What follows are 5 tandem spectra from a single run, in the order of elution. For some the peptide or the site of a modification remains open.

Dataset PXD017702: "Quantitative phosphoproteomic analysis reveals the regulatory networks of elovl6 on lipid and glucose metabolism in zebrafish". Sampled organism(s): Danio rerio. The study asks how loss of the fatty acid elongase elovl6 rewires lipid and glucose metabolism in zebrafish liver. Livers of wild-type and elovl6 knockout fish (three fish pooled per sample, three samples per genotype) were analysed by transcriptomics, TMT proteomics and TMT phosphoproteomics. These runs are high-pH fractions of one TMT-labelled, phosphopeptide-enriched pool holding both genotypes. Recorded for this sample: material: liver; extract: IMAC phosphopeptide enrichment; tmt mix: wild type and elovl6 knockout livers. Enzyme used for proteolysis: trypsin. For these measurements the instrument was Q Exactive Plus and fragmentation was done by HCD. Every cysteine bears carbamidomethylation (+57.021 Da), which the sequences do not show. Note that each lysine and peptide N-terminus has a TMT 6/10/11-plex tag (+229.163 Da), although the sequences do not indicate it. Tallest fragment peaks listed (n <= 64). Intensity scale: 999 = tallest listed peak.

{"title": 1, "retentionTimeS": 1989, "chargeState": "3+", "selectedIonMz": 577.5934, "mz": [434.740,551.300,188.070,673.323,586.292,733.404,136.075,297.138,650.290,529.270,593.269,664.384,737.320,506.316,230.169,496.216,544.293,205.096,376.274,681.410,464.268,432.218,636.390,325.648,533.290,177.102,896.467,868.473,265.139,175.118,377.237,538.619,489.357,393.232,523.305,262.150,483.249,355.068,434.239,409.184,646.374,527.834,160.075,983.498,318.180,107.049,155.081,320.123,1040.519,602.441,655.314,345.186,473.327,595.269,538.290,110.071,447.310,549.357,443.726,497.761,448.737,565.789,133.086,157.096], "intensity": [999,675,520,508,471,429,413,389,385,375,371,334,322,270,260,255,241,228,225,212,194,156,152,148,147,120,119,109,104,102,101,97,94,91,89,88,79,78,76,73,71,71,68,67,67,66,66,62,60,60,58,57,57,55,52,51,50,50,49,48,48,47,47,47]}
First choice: FSSLS[Phospho]YSGPSM[Oxidation]SR, 0.99
Backbone bonds with an ion: 11 of 12; Observed mass: 1729.758 Da; Termini: one end was not made by the enzyme
Annotation:
imm Y: 136.08
int. GP: 155.08
y1: 175.12
y3^2: 205.10
cleaved tag: 230.17
y2: 262.15
y5-64^2: 265.14
y5^2: 297.14
y6^2: 325.65
y3-64: 345.19
b1: 377.24
y3: 409.18
y4-64: 432.22
b2: 464.27
y4: 496.22
a3: 523.31
y5-64: 529.27
b3-18: 533.29
b3: 551.30
y6-64: 586.29
y5: 593.27
a4: 636.39
b4-18: 646.37
y6: 650.29
b4: 664.38
y7-64: 673.32
b5-98: 733.40
y7: 737.32
b6-98: 896.47
b7-98: 983.50
b8-98: 1040.52

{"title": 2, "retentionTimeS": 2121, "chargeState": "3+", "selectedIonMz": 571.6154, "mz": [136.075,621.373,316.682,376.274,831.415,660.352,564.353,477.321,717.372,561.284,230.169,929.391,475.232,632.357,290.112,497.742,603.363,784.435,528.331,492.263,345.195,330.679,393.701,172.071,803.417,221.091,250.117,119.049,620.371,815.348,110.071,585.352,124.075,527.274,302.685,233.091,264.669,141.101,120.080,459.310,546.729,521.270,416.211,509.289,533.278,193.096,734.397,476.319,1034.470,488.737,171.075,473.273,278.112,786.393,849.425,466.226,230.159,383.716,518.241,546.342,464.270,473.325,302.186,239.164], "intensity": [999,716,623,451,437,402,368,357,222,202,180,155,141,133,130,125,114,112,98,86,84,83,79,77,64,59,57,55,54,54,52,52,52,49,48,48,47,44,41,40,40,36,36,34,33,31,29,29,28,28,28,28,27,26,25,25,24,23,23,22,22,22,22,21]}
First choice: DFS[Phospho]VGNYGSTK, 0.99
Backbone bonds with an ion: 8 of 10; Observed mass: 1711.824 Da; Termini: one end was not made by the enzyme
Annotation:
imm F: 120.08
imm Y: 136.08
int. GN: 172.07
int. YG-28: 193.10
int. YG: 221.09
y2-18^2: 230.16
cleaved tag: 230.17
y2^2: 239.16
int. NY-28: 250.12
int. NY: 278.11
y4-18^2: 302.19
b1: 345.20
y1: 376.27
y5-18^2: 383.72
y2-18: 459.31
a2: 464.27
y2: 477.32
b2: 492.26
y3-18: 546.34
b3-98: 561.28
y3: 564.35
y4-18: 603.36
y4: 621.37
b4-98: 660.35
b5-98: 717.37
y5: 784.44
b5: 815.35
b6-98: 831.42
b6: 929.39

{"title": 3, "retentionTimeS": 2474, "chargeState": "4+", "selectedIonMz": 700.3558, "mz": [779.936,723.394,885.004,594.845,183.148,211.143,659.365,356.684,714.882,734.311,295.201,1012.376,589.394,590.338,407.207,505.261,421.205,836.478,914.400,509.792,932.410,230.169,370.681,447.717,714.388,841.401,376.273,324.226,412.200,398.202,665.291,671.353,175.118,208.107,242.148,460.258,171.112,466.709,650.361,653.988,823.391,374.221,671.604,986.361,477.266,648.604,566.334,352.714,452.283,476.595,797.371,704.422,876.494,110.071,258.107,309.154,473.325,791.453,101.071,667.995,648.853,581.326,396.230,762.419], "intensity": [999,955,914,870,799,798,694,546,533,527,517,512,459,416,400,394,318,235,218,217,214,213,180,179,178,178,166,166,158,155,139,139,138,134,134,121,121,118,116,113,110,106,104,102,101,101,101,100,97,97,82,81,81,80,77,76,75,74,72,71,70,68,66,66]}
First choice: GSMCS[Phospho]PTPLIQEGLVQSN[Deamidated]GKR, 0.80
Observed mass: 2797.394 Da
Annotation:
imm Q: 101.07
int. GL: 171.11
y1: 175.12
int. PL-28: 183.15
int. PL: 211.14
cleaved tag: 230.17
int. IQ: 242.15
int. QE: 258.11
y3^2: 295.20
int. PLI: 324.23
y4^2: 352.71
b2: 374.22
y5^2: 396.23
int. PLIQ: 452.28
y6^2: 460.26
a3: 477.27
b3: 505.26
y7^2: 509.79
y8^2: 566.33
int. PLIQE: 581.33
y3: 589.39
y14^3: 590.34
y9^2: 594.85
y10-18^2: 650.36
y10^2: 659.37
b4: 665.29
y4: 704.42
y11-18^2: 714.39
y11-17^2: 714.88
y11^2: 723.39
b5-98: 734.31
y12^2: 779.94
y5: 791.45
y13^2: 836.48
y14-17^2: 876.49
y14^2: 885.00
b7-98: 932.41
b7-18: 1012.38

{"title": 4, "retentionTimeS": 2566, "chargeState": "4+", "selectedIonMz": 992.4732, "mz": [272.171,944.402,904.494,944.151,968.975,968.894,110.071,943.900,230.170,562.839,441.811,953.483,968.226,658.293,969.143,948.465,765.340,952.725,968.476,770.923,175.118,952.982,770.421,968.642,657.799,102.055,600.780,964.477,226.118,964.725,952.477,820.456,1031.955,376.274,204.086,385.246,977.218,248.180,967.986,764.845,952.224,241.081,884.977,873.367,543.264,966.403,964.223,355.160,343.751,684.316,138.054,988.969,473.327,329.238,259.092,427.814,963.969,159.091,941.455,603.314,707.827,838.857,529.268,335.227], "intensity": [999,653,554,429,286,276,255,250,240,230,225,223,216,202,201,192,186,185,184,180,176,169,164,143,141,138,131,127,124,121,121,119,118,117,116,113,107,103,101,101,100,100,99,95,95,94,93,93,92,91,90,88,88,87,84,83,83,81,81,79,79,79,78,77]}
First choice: VEMGTSNHN[Deamidated]DVDM[Oxidation]SWIPQETLNQINKAS[Phospho]PR, 0.55 or VEMGTSNHNDVDM[Oxidation]SWIPQETLN[Deamidated]QINKAS[Phospho]PR, 0.20
Observed mass: 3965.864 Da
Annotation, assuming the first:
imm E: 102.06
imm H: 110.07
imm W: 159.09
y1: 175.12
cleaved tag: 230.17
y2: 272.17
b1: 329.24
int. PQE: 355.16
y5-98^2: 385.25
b8^2: 543.26
y8-98^2: 562.84
b9^2: 600.78
y13^3: 603.31
b10^2: 658.29
b11^2: 707.83
b12^2: 765.34
b13^2: 838.86
b14-18^2: 873.37
b7: 948.47
y6-17: 964.48
b15-18^2: 966.40
precursor-98^4: 967.99
b16^2: 1031.96

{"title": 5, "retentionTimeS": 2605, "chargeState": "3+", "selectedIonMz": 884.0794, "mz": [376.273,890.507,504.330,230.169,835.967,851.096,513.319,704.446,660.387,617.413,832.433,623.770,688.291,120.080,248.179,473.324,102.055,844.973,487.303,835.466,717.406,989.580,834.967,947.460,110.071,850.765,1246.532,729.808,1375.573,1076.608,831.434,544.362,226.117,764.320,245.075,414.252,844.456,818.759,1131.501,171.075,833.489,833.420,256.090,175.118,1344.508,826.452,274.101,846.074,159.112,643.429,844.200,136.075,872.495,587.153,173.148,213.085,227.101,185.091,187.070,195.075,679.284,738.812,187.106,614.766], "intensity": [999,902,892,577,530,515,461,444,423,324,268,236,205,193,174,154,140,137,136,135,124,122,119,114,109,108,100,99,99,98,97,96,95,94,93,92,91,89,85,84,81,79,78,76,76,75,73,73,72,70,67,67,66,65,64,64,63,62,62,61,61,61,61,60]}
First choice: PSVFGDDS[Phospho]DDETSVGESLQK, 0.99
Backbone bonds with an ion: 15 of 19; Observed mass: 2649.216 Da
Annotation:
imm E: 102.06
imm F: 120.08
int. SV-28: 159.11
int. GE: 187.07
int. SV: 187.11
cleaved tag: 230.17
int. DE: 245.08
int. GES-18: 256.09
int. GES: 274.10
y1: 376.27
b2: 414.25
y2-17: 487.30
y2: 504.33
b3: 513.32
y3: 617.41
b4: 660.39
y4: 704.45
b5: 717.41
b6: 832.43
y5: 833.49
y6-18: 872.50
y6: 890.51
b7: 947.46
y7: 989.58
y8: 1076.61
b9-98: 1131.50
b10-98: 1246.53
b10: 1344.51
b11-98: 1375.57